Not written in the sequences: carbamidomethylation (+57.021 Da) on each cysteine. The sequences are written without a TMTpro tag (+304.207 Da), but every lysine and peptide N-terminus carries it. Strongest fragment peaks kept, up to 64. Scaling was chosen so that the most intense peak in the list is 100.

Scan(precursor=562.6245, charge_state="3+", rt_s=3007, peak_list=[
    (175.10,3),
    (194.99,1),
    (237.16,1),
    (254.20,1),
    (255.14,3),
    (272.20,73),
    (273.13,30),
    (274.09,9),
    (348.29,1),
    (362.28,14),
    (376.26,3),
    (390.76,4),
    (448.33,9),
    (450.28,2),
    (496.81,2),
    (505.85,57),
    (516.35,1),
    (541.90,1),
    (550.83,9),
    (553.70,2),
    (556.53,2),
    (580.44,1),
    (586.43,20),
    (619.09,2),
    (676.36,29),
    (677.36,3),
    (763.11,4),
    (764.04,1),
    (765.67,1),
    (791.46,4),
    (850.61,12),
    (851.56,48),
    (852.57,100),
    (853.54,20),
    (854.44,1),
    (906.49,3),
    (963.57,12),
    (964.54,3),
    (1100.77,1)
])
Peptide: APIHGDDPEAFGR, firm, 99%
Modified residues: only the fixed ones
Elemental formula: C68[13C]7H113N19[15N]2O23
Theoretical neutral mass: 1684.8494 Da
Precursor error: +1.4 ppm
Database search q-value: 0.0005
Observed mass: 1684.852 Da
Order not shown by the fragments: P2-I3, P8-E9, A10-G12
Matched peaks: 175.10 y1, 362.28 b4 2+ or y3-NH3, 376.26 b1, 390.76 b5 2+, 448.33 b6 2+, 450.28 y4, 505.85 b7 2+, 550.83 y10 2+, 586.43 b3, 676.36 y6, 677.36 y6 isotope, 791.46 y7, 906.49 y8, 963.57 y9, 964.54 y9 isotope

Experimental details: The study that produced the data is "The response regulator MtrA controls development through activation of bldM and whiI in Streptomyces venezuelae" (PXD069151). The sample analysed here came from Streptomyces venezuelae. The study asks how the response regulator MtrA controls development in Streptomyces venezuelae, whose deletion mutant is bald on R2YE but sporulates on MYM agar. Wild-type and mtrA deletion strains were grown on MYM or R2YE (without glucose) agar and compared by TMT-multiplexed proteomics. The sample: strain: NRRL B-65442; material: mycelium from agar colonies; time: 5 days; mixed channels: wild type and mtrA deletion, each on MYM agar and R2YE agar; genome: NZ_CP018074.1. Cleavage enzyme: trypsin. Fragmentation: CID; instrument: Orbitrap Eclipse. Fragment tolerance: 0.5 m/z.